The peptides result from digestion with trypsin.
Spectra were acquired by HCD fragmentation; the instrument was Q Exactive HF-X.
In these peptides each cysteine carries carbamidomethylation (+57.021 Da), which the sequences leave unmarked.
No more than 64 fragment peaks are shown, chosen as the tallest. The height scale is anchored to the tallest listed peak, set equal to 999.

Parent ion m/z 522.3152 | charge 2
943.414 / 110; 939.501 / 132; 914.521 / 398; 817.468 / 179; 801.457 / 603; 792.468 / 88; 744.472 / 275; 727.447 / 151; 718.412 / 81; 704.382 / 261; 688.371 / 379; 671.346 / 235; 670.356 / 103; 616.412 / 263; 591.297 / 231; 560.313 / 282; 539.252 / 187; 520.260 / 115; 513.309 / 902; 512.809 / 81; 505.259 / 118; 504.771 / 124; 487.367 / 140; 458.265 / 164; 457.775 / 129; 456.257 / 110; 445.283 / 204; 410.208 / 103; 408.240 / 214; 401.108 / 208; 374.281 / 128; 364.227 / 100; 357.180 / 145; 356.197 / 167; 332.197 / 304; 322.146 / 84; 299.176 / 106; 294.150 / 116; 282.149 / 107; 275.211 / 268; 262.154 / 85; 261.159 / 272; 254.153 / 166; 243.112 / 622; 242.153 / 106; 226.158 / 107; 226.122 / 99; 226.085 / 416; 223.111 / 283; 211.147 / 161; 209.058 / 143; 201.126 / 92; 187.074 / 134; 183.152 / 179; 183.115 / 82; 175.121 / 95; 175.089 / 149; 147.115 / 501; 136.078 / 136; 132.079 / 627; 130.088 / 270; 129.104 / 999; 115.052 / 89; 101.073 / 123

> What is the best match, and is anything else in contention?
{"EGIQEIVKK": "99%"}

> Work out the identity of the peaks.
129.104 -> y1-H2O, 513.309 -> prec-H2O^2, 147.115 -> y1, 744.472 -> y6, 130.088 -> y1-NH3, 275.211 -> y2, 616.412 -> y5, 539.252 -> b5-H2O, 727.447 -> y6-NH3, 487.367 -> y4, 187.074 -> b2, 374.281 -> y3, 101.073 -> imm(Q), 282.149 -> b3-H2O, 299.176 -> internal GIQ, 410.208 -> b4-H2O, 670.356 -> b6, 364.227 -> y6-NH3^2
Apparently also in the isolation window: NQLQDIANK, 2+, precursor 522.29. Ions: 243.112 -> b2, 261.159 -> y2, 332.197 -> y3, 356.197 -> b3, 445.283 -> y4, 560.313 -> y5, 688.371 -> y6, 801.457 -> y7